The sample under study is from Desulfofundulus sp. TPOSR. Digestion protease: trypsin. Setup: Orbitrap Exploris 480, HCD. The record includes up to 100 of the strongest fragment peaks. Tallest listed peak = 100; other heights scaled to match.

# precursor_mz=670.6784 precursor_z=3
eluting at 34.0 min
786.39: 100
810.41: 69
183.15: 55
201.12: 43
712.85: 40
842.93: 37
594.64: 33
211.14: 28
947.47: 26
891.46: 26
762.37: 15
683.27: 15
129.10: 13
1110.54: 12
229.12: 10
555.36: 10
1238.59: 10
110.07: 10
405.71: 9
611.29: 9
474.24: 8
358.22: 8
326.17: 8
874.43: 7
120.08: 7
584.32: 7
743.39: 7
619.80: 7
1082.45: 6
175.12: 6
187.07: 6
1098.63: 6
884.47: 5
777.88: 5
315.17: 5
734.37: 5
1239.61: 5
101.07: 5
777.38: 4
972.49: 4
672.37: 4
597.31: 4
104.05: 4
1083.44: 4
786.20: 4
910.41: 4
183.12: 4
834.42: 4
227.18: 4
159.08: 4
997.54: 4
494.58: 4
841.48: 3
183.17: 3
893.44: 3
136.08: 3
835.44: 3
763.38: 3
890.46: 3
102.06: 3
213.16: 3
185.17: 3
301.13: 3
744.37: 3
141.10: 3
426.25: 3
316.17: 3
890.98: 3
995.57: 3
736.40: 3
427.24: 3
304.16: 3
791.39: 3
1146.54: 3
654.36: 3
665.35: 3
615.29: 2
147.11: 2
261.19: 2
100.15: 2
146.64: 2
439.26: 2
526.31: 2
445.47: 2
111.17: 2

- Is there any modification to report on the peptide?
  No, there is none to report.

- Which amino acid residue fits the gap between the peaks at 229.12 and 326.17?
  The spacing comes out at 97.05. That corresponds to proline (P), residue mass 97.05.

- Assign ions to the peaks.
  786.39 y14²⁺, 810.41 y8, 183.15 int(LP-CO), 201.12 a2, 712.85 y13²⁺, 842.93 y15²⁺, 594.64 y16³⁺, 211.14 int(LP), 947.47 y9, 891.46 y16²⁺, 1110.54 y10, 229.12 b2, 1238.59 y11, 110.07 immonium H, 405.71 y8²⁺, 611.29 y11-NH3²⁺, 474.24 y9²⁺, 358.22 int(PLF), 326.17 b3, 120.08 immonium F, 584.32 y6, 619.80 y11²⁺, 175.12 y1, 777.88 y14-NH3²⁺, 315.17 int(SVQ), 101.07 immonium Q, 777.38 y14-H2O²⁺, 672.37 int(PLFSVQ), 834.42 y15-NH3²⁺, 159.08 int(AS), 136.08 immonium Y, 102.06 immonium E, 426.25 y4, 439.26 b4

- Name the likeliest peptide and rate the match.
  1) DLPLFSVQYHPEASPGPR (high, 99%)